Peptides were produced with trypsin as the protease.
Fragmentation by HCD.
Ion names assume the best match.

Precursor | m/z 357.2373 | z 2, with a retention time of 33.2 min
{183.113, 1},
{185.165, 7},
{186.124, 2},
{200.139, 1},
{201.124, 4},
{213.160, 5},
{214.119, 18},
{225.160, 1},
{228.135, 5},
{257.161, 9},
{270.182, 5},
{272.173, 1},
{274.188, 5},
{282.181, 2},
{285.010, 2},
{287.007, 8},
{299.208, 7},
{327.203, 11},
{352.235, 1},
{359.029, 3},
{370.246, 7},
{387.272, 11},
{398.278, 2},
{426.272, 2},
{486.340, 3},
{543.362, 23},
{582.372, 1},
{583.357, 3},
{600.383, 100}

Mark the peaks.
274.188: y2, 387.272: y3, 486.340: y4, 543.362: y5, 600.383: y6, 228.135: b3, 327.203: b4, 257.161: y2-NH3, 370.246: y3-NH3, 583.357: y6-NH3, 200.139: a3, 299.208: a4, 185.165: VL-CO internal, 213.160: VL internal, 214.119: GGV internal, 270.182: GVL internal

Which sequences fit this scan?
{"IGGVLVR": "high"}

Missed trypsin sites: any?
Missed cleavages: none.

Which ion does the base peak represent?
m/z 600.383 is due to y6, that is, the last 6 residues (GGVLVR), charge 1+.

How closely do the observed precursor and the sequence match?
Computed m/z 357.2371, giving +0.7 ppm error.

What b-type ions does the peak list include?
b3 and b4.